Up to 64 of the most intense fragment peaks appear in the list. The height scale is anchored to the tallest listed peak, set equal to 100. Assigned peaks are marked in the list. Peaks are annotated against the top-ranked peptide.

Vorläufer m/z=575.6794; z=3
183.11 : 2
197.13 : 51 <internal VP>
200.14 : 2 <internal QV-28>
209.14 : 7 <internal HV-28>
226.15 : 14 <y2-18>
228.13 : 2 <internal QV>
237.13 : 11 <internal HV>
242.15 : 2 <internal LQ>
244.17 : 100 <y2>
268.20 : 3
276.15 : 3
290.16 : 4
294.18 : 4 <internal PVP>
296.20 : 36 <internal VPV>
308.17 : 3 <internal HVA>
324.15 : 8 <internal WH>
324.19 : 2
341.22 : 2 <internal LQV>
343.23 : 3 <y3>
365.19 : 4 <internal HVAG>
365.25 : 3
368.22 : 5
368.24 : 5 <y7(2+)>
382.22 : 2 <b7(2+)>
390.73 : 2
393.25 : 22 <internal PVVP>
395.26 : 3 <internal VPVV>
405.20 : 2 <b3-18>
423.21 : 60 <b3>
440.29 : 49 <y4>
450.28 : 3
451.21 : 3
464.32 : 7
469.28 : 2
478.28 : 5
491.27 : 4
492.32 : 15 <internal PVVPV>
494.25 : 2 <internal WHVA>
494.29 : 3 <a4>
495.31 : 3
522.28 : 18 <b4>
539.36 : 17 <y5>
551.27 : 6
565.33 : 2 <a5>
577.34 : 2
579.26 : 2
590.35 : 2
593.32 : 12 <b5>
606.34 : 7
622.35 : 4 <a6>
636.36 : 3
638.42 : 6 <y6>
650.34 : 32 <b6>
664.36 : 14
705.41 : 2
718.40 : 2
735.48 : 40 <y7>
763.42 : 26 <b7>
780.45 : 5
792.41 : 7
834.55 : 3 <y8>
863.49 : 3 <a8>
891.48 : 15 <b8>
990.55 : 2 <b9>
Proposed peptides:
1. VWHVAGLQVPVVPVPK, 0.99
Molecular formula: C84H133N21O18 | Monoisotopic mass: 1724.0137 Da | Intensity explained: 86% | Source protein: Guanine nucleotide-binding protein subunit beta-like protein (LMXM_07_1080, E9ALC7) | Location: 290-305 | Species: Leishmania mexicana | Order not shown by the fragments: V1-H3, P15-K16

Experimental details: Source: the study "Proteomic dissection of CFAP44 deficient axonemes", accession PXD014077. Organism(s): Leishmania mexicana MHOM/GT/2001/U1103. The study asks how loss of the axonemal protein CFAP44 changes the protein composition of the Leishmania mexicana flagellar axoneme. Flagellar skeletons were purified from CFAP44 knockout promastigotes and the parental Cas9 T7 line and compared by label-free quantitative proteomics. Sample conditions: strain: MHOM/GT/2001/U1103 Cas9 T7; material: flagellar skeletons (axonemes) of promastigotes; genotype: parental (Cas9 T7); extract: detergent- and salt-insoluble flagellar skeleton fraction. Digestion: trypsin. The instrument was Q Exactive, and the fragmentation method was HCD.